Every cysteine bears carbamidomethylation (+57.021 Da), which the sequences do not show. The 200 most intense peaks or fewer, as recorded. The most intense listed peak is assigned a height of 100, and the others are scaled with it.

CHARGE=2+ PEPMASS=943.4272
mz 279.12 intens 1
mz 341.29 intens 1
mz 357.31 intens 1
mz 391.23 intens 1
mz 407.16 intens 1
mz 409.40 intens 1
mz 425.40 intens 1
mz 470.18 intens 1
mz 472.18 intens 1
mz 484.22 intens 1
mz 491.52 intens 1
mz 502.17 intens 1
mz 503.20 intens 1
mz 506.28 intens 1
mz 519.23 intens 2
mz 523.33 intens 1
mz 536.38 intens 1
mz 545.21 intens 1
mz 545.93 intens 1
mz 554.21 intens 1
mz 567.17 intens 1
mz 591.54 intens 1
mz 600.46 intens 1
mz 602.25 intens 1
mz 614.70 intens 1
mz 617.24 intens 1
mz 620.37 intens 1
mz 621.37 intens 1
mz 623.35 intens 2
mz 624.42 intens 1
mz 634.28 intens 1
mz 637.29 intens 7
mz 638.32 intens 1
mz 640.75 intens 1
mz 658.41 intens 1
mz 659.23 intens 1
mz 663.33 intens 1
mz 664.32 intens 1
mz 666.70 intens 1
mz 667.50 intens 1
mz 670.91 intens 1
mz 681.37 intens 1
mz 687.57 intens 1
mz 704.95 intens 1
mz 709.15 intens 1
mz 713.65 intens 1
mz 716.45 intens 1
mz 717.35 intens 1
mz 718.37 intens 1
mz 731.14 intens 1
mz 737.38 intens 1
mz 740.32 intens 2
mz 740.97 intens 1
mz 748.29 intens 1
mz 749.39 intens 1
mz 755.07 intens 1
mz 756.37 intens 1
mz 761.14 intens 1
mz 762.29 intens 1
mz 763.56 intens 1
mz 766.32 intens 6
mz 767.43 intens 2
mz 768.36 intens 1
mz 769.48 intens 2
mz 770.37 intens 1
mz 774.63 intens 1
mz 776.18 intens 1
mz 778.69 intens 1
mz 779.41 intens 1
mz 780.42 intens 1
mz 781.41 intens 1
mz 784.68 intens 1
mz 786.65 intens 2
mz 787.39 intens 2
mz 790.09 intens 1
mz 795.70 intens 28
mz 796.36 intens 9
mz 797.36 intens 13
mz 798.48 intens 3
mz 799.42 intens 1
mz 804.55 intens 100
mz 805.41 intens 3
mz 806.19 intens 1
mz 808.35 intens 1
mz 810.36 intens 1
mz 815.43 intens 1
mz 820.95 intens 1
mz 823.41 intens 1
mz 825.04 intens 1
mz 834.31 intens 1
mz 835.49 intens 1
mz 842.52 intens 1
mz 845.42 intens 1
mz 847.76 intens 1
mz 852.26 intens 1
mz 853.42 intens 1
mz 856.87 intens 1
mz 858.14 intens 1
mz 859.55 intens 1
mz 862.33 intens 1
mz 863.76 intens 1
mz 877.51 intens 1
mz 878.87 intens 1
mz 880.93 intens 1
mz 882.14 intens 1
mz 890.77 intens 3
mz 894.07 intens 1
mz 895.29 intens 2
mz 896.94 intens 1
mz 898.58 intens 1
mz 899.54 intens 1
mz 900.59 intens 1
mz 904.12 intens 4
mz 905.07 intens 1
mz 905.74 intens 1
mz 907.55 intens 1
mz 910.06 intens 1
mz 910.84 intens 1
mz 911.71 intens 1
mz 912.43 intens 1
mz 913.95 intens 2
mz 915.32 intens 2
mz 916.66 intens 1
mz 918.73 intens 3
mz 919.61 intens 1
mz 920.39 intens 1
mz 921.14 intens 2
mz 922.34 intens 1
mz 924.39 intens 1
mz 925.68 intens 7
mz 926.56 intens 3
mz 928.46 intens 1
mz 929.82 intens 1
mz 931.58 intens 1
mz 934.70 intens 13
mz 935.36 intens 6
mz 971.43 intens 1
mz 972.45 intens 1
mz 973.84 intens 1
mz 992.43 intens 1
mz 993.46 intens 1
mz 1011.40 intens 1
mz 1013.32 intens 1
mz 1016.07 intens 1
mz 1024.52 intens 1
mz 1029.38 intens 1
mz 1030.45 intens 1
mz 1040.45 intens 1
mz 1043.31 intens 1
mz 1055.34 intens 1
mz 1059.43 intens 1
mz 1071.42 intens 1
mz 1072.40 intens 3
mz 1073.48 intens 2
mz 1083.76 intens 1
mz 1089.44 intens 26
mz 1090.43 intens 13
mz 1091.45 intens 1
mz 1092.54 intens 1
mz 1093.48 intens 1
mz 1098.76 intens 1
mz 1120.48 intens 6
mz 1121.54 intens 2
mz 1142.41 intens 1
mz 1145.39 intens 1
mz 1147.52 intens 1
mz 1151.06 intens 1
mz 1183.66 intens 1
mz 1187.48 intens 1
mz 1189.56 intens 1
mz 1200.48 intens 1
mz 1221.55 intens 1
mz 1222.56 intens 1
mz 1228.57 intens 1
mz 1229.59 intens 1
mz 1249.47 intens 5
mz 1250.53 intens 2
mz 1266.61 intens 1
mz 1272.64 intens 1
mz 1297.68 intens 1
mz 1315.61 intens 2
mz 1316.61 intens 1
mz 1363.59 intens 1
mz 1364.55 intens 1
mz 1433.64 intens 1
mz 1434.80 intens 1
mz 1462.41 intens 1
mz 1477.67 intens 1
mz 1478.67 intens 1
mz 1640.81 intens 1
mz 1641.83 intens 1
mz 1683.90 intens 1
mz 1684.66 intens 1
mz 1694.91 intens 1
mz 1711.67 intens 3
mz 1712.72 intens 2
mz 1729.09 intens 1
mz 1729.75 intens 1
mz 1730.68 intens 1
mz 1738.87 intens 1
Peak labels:
y_5 637.29
y_6 +E 766.32
y_9 +PPE 1089.44
y_13²⁺ 804.55
b_6 797.36
b_9 +PPE 1120.48
b_10 +E 1249.47
b_14 1711.67
y_9-NH3 1072.40
y_13-H2O²⁺ or y_13-NH3²⁺ 795.70
prec-H2O²⁺ 934.70
y_5+i 638.32
y_6+i 767.43
b_6+i 798.48
y_9-NH3+i 1073.48
y_9+i 1090.43
b_9+i 1121.54
b_10+i 1250.53
b_14+i 1712.72
Call: YDQFSRPPEENNYAR, probability 0.99
PTMs: none | Formula: C82H116N24O28 | Error: +0.4 ppm | Share of listed intensity explained: 60% | Cleavages seen: 5 of 14

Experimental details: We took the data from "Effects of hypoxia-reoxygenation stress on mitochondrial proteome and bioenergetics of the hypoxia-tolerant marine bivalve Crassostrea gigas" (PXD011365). This one is from Magallana gigas. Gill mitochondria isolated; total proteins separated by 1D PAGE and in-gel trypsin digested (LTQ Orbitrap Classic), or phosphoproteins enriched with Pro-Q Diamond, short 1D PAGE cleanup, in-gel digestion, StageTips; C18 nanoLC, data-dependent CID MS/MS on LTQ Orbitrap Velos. The sample was digested using trypsin. Fragment masses are of low resolution, good to about 0.5 m/z.